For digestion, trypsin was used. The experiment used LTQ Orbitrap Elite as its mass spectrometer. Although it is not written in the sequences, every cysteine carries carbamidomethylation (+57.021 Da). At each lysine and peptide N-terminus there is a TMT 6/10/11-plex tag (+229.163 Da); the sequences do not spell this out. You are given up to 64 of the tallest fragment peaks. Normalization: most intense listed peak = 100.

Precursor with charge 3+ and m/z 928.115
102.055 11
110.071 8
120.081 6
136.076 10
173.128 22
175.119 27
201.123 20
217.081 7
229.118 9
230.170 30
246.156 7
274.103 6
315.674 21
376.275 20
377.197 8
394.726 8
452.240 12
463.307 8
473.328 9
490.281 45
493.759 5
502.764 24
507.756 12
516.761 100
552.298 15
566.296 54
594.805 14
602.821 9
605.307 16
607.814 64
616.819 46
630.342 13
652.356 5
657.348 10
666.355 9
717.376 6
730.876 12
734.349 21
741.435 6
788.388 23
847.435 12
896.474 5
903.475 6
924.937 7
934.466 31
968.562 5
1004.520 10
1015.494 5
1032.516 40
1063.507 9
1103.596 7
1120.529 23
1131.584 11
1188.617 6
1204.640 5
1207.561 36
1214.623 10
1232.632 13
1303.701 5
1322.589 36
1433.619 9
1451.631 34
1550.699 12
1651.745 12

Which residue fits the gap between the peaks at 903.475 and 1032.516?
For a gap of 129.041, the match is glutamate (E), with residue mass 129.043.

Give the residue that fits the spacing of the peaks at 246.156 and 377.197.
The gap equals 131.041 and corresponds to methionine (M), which has a residue mass of 131.040.

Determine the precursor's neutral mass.
It comes to 2781.323 Da, via (m/z − 1.00728) × 3.

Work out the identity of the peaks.
mz,ion
102.055,Imm-E
173.128,int. VT-CO
175.119,y1
201.123,int. VT
217.081,int. SE
229.118,int. EV
230.170,intact tag
246.156,y2
274.103,int. SGE
315.674,b3++
377.197,y3
452.240,b6++
490.281,y4
507.756,b7-H2O++
516.761,b7++
566.296,b8++
605.307,y5
607.814,b9-H2O++
616.819,b9++
630.342,b3
657.348,b10-H2O++
666.355,b10++
717.376,b4
730.876,b11++
734.349,y6
788.388,b12++
847.435,y7
903.475,b6
924.937,b15++
934.466,y8
1004.520,a7
1015.494,b7-NH3
1032.516,b7
1063.507,y9
1103.596,a8
1120.529,y10
1131.584,b8
1204.640,a9
1207.561,y11
1214.623,b9-H2O
1232.632,b9
1322.589,y12
1433.619,y13-H2O
1451.631,y13
1550.699,y14
1651.745,y15

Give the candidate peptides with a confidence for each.
REDSVSEVTVEDSGESLEDLMAR (99%)

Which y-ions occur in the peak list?
y1, y2, y3, y4, y5, y6, y7, y8, y9, y10, y11, y12, y13, y14 and y15.

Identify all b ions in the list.
b3, b4, b6, b7, b8, b9, b10, b11, b12 and b15.

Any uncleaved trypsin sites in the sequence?
1, after R1.

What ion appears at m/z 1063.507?
m/z: 1063.507 | Ion: y9 | Description: the last 9 residues (ESLEDLMAR), charge 1+